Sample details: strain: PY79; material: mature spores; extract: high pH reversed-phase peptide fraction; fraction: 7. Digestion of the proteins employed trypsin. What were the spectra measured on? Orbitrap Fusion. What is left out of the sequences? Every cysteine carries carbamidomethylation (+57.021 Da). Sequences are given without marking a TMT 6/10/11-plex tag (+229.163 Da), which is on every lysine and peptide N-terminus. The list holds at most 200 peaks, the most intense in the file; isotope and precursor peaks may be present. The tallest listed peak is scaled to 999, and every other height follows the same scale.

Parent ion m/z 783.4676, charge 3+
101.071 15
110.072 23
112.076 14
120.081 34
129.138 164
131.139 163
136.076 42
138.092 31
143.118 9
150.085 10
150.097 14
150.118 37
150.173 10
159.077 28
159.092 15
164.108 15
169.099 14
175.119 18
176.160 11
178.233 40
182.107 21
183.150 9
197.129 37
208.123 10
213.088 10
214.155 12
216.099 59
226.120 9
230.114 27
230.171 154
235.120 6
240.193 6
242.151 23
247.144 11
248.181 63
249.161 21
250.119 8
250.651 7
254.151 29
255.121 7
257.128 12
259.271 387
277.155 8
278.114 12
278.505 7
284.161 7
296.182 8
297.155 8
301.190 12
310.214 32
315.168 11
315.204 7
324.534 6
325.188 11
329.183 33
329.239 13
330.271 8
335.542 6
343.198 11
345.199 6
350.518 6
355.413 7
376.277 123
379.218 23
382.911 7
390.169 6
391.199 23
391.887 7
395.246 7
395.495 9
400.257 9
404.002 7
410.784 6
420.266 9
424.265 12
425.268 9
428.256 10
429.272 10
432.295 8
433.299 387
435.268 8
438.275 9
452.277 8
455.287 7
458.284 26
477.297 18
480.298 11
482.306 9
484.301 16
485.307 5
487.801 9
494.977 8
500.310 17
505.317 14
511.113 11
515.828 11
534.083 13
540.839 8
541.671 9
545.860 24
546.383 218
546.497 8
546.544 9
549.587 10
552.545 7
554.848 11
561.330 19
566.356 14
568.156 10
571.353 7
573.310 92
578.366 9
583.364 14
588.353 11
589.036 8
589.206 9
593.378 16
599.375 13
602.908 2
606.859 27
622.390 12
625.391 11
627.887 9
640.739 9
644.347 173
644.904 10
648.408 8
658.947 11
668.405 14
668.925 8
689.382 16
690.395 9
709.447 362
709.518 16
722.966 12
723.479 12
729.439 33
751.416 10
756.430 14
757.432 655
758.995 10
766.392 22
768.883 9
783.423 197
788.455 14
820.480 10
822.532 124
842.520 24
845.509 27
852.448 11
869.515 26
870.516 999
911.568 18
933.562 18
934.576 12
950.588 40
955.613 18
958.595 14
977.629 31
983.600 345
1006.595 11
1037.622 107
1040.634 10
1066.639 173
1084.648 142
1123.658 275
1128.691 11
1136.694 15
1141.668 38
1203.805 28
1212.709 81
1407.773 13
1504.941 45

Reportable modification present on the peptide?
The answer is no.

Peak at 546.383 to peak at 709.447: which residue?
The gap amounts to 163.064; the matching residue is tyrosine (Y) at residue mass 163.063.

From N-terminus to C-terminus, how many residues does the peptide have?
It has 18 residues.

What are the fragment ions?
imm(Q) = 101.071, tag reporter = 129.138, tag reporter = 131.139, imm(Y) = 136.076, TG internal = 159.077, QL-CO internal = 214.155, SQ internal = 216.099, TGA internal = 230.114, cleaved tag = 230.171, QL internal = 242.151, LY-CO internal = 249.161, LY internal = 277.155, VSQ-H2O internal = 297.155, VSQ internal = 315.168, SQL internal = 329.183, b1 = 329.239, ITGA internal = 343.198, y1 = 376.277, y2 = 433.299, b2 = 458.284, y3 = 546.383, b3 = 573.310, b4 = 644.347, y4 = 709.447, a5 = 729.439, b5 = 757.432, y5 = 822.532, a6 = 842.520, b6 = 870.516, y6-NH3 = 933.562, y6 = 950.588, b7 = 983.600, y7 = 1037.622, b8-H2O = 1066.639, b8 = 1084.648, b9-H2O = 1123.658, y8 = 1136.694, b9 = 1141.668, b10 = 1212.709

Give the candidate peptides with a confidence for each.
VEDALLITGAVSQLYIGK
Chance of being right: 99%

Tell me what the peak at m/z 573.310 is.
The ion observed at m/z 573.310 is b3. It represents the first 3 residues (VED), charge 1+.

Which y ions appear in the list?
y1, y2, y3, y4, y5, y6, y7 and y8.

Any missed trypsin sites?
The peptide contains none.